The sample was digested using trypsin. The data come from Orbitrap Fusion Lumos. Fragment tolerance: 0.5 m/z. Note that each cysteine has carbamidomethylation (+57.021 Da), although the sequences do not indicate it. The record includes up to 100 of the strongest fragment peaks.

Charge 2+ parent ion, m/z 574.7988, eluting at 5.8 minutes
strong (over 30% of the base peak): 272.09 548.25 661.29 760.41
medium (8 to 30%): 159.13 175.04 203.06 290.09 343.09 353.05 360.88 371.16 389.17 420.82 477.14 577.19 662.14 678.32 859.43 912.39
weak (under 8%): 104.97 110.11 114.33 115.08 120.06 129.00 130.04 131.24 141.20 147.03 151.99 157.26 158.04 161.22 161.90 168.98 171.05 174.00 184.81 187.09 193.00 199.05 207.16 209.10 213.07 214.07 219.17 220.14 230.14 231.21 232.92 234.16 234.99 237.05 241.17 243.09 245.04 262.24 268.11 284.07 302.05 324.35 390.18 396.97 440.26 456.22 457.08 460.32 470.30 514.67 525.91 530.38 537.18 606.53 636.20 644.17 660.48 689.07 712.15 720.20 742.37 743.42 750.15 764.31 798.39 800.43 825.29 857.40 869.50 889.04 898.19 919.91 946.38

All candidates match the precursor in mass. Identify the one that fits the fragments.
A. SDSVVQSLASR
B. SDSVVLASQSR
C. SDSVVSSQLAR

Selected: B, SDSVVLASQSR.

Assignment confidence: 0.99
Peak assignments: [(175.04, "a2 or y1"), (203.06, "b2"), (272.09, "b3-H2O"), (290.09, "b3"), (371.16, "b4-H2O"), (389.17, "b4"), (390.18, "y3"), (470.30, "b5-H2O"), (477.14, "y4"), (548.25, "y5"), (661.29, "y6"), (662.14, "y6 M+1"), (760.41, "y7"), (859.43, "y8")]